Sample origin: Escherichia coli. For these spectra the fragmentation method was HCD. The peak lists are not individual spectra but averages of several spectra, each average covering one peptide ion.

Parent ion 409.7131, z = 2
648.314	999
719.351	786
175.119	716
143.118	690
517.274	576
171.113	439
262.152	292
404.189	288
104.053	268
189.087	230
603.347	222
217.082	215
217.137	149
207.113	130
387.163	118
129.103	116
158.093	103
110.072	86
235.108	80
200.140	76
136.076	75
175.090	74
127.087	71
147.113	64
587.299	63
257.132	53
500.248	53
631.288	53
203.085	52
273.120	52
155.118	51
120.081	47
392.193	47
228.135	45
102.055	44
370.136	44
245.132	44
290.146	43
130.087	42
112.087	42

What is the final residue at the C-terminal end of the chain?
Arginine (R)

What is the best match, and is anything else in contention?
VAMLNDR
ID confidence: 0.99

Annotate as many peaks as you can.
- Imm-M, 104.053
- Imm-R-NH3, 112.087
- a2+, 143.118
- y1-NH3+, 158.093
- b2+, 171.113
- int(AM-CO), 175.090
- y1+, 175.119
- int(LN-CO), 200.140
- int(AM), 203.085
- int(ML-CO), 217.137
- int(LN), 228.135
- int(ML), 245.132
- y2-NH3+, 273.120
- y2+, 290.146
- y3-NH3+, 387.163
- y3+, 404.189
- y4-NH3+, 500.248
- y4+, 517.274
- y5-NH3+, 631.288
- y5+, 648.314
- y6+, 719.351

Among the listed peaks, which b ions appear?
b2.

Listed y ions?
y1, y2, y3, y4, y5 and y6.